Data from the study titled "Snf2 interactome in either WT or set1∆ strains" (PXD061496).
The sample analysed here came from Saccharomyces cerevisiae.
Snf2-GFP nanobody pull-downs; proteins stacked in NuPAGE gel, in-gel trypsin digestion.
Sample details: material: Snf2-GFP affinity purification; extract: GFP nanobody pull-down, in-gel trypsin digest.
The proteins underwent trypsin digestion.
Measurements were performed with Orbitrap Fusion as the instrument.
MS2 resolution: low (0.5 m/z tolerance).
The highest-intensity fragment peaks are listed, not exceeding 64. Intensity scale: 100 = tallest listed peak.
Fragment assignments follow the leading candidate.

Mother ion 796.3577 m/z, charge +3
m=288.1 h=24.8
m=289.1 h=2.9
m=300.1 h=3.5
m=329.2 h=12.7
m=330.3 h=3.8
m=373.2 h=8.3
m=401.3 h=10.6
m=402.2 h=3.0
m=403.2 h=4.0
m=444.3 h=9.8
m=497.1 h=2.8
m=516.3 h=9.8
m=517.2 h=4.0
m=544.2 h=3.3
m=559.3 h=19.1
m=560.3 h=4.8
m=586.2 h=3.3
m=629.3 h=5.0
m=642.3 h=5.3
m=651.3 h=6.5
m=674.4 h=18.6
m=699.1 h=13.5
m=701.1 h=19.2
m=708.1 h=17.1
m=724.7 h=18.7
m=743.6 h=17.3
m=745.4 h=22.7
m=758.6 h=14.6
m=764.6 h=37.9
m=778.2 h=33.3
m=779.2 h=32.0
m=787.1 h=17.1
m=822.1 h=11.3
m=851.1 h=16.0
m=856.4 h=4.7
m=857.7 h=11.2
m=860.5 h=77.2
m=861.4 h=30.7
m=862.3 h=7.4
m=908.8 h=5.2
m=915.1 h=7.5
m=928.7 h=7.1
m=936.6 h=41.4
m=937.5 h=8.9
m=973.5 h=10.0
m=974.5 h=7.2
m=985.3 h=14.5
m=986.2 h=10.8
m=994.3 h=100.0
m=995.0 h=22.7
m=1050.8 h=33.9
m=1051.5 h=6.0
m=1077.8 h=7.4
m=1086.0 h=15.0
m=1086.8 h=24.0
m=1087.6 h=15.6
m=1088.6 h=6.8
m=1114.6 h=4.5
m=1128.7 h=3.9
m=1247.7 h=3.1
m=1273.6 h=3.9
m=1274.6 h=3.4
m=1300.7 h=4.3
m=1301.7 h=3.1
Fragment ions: 994.3 (y19²⁺) | 860.5 (y8) | 936.6 (y18²⁺) | 764.6 (b15²⁺) | 1050.8 (y20²⁺) | 861.4 (y8+i) | 288.1 (b3) | 745.4 (y7) | 701.1 (y13²⁺ or y20³⁺) | 559.3 (y5) | 724.7 (y21³⁺) | 674.4 (y6) | 708.1 (b14²⁺) | 851.1 (y16²⁺) | 1086.0 (y21²⁺) | 699.1 (b14-H2O²⁺) | 329.2 (y3) | 822.1 (b16²⁺) | 857.7 (b17²⁺) | 401.3 (b4) | 973.5 (y9) | 444.3 (y4) | 516.3 (b5) | 915.1 (b18²⁺) | 974.5 (y9+i) | 560.3 (y5+i) | 856.4 (b9-NH3) | 1114.6 (b11) | 1300.7 (b13) | 517.2 (b5+i) | 1273.6 (y12) | 1274.6 (y12+i) | 1301.7 (b13+i) | 402.2 (b4+i)
Putative peptide: SEAIDGNGEIKGENIDADN[+0.9840]DGPR
Reliability: 98%
Modifications: deamidation on N19
Formula: C95H151N29O43
Precursor error: -0.3 ppm
Intensity explained: 67%
Cleavages seen: 14 of 22
From protein: Transcription regulatory protein SNF2 (SNF2, P22082)
Residues: 1395-1417
Species: Saccharomyces cerevisiae
Order taken from the database: S1-E2, G6-N7, G8-K11, G12-E13, G21-R23